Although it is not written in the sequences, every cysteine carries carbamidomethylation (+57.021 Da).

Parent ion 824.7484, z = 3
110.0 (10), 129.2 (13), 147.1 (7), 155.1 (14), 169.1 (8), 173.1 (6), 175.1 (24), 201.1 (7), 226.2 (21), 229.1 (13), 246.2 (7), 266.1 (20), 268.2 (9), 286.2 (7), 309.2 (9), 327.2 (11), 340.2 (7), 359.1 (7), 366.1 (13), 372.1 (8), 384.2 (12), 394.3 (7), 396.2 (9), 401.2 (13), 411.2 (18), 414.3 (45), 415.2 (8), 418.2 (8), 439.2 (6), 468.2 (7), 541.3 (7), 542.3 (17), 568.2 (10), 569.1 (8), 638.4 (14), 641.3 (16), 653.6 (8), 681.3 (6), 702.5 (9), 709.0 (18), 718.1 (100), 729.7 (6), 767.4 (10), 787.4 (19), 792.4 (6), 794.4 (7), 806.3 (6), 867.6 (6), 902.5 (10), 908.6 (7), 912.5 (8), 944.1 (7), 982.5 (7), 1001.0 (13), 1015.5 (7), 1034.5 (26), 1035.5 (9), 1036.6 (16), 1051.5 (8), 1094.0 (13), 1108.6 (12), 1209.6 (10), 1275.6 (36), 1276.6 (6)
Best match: GDIDANAFQHKPYLDQQIKDR
Conf.: firm, 99%
Could also be: none
Chemical formula: C108H166N32O35
Theoretical neutral mass: 2471.2193 Da
Error: +1.6 ppm
Bonds covered: 14 of 20
Order not shown by the fragments: G1-D2, F8-H10, P12-Y13, K19-D20
Annotation: y1 = 175.1; y3 = 418.2; y4^2 = 266.1; y6 = 787.4; y7 = 902.5; y8 = 1015.5; y10 = 1275.6; y10^2 = 638.4; y11^2 = 702.5; y14^2 = 908.6; y15^2 = 944.1; y16^2 = 1001.0; y17^2 = 1036.6; y18^2 = 1094.0; b2 = 173.1; b3 = 286.2; b4 = 401.2; y5-H2O = 641.3; b2-H2O = 155.1; b3-H2O = 268.2; b6-H2O = 568.2; b10-H2O = 1051.5; H immonium = 110.0

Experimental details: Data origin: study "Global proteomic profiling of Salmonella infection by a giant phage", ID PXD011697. The sample was prepared from Salmonella phage SPN3US. Proteins were subjected to digestion with trypsin. Source instrument: Orbitrap Fusion Lumos. The fragment scans are low resolution (about ±0.5 m/z).